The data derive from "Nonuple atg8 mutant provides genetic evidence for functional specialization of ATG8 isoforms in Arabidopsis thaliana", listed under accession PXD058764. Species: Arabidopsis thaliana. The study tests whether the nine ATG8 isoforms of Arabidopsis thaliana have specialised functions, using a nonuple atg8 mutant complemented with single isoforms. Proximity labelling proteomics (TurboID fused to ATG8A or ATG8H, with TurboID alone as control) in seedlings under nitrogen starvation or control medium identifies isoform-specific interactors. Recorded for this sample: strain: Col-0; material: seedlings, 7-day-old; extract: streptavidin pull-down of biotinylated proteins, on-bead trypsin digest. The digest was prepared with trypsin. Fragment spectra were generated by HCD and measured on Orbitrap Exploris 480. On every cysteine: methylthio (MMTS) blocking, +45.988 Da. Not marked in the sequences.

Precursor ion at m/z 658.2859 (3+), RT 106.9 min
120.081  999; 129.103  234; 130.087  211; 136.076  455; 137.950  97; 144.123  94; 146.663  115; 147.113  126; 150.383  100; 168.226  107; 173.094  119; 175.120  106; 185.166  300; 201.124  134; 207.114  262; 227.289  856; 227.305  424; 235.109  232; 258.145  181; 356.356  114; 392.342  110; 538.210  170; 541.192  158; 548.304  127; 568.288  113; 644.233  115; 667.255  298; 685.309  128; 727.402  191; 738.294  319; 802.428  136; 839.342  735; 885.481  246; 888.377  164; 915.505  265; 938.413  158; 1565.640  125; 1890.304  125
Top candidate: YAIYDFDFVTAENCQK (confident, 99%)
Calculated mass: 1971.8383 Da
Explained intensity: 55%
Cleavages seen: 8 of 15
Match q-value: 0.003
Fragment annotation:
Imm-F	120.081
y1-H2O	129.103
y1-NH3	130.087
Imm-Y	136.076
y1	147.113
TA internal	173.094
VT internal	201.124
a2	207.114
b2	235.109
y2-NH3	258.145
y4	538.210
YDFD internal	541.192
y5	667.255
y6	738.294
y7	839.342
b7	888.377
y8	938.413